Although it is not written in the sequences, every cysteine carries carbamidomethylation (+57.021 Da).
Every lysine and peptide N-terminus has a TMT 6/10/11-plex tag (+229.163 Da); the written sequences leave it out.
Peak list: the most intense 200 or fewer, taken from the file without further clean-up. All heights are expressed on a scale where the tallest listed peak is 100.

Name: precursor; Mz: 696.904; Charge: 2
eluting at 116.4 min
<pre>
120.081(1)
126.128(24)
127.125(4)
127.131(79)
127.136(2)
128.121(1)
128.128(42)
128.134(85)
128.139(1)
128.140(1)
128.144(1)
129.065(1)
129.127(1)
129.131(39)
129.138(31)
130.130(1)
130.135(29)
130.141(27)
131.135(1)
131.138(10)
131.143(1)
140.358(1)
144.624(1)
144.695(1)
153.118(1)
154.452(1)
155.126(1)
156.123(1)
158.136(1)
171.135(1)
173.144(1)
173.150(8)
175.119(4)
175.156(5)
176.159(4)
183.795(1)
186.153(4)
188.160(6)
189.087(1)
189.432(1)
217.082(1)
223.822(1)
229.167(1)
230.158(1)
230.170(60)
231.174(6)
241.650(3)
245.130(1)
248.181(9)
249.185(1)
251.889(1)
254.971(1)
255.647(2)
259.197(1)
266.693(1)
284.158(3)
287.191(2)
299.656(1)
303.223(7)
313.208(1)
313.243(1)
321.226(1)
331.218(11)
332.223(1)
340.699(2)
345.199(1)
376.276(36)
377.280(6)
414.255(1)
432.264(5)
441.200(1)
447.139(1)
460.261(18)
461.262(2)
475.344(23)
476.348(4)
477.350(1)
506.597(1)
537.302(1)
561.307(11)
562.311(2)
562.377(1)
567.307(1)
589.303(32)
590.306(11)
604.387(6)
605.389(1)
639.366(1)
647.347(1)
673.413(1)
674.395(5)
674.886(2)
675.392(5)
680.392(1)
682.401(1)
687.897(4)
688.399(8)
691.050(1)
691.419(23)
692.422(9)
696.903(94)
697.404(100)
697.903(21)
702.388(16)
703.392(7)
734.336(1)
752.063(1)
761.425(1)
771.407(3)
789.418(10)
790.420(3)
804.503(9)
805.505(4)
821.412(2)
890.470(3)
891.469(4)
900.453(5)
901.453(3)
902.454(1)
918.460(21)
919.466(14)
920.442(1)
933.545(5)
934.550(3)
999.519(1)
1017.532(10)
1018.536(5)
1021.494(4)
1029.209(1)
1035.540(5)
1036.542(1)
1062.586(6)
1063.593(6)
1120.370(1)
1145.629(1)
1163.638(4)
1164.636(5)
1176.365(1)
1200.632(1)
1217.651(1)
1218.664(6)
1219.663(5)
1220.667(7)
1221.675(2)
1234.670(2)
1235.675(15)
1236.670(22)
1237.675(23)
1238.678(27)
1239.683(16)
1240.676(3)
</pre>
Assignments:
reporter ion 126.13
reporter ion 127.13
reporter ion 127.13
reporter ion 127.14
reporter ion 128.12
reporter ion 128.13
reporter ion 128.13
reporter ion 128.14
reporter ion 128.14
reporter ion 129.13
reporter ion 129.13
reporter ion 129.14
reporter ion 130.13
reporter ion 130.14
reporter ion 130.14
reporter ion 131.14
reporter ion 131.14
reporter ion 131.14
internal-SE-CO 189.09
internal-SE 217.08
whole tag 230.17
whole tag isotope 231.17
a1 303.22
b1 331.22
b1 isotope 332.22
y1 376.28
y1 isotope 377.28
a2 432.26
b2 460.26
b2 isotope 461.26
y2 475.34
y2 isotope 476.35
y2 2nd isotope 477.35
a3 561.31
a3 isotope 562.31
b3 589.30
b3 isotope 590.31
y3 604.39
y3 isotope 605.39
y4-H2O 673.41
y4-NH3 674.40
precursor-H2O++ 687.90
y4 691.42
y4 isotope 692.42
precursor++ 696.90
precursor++ isotope 697.40
precursor++ 2nd isotope 697.90
b4 702.39
b4 isotope 703.39
a5 761.43
b5-H2O 771.41
b5 789.42
b5 isotope 790.42
y5 804.50
y5 isotope 805.51
a6 890.47
b6-H2O 900.45
b6-H2O isotope 901.45
b6-H2O 2nd isotope 902.45
b6 918.46
b6 isotope 919.47
y6 933.55
y6 isotope 934.55
b7-H2O 999.52
b7 1017.53
b7 isotope 1018.54
y7 1062.59
y7 isotope 1063.59
Possible identities: {"TEEISEVK": "confident, 99%"}
Molecular formula: C55[13C]8H107N11[15N]2O21 | Theoretical neutral mass: 1391.7914 Da | Share of listed intensity explained: 80% | Bonds covered: 7 of 7 | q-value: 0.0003 | Species: Homo sapiens

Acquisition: The sample was taken from Homo sapiens. Sample conditions: material: lung tissue; clinical group: never-smoker lung adenocarcinoma without EGFR or ALK alteration; extract: tryptic peptides, high-pH reversed-phase fraction, global proteome; fraction: 18. Cleavage enzyme: trypsin. Spectra from Q Exactive, fragmentation method HCD.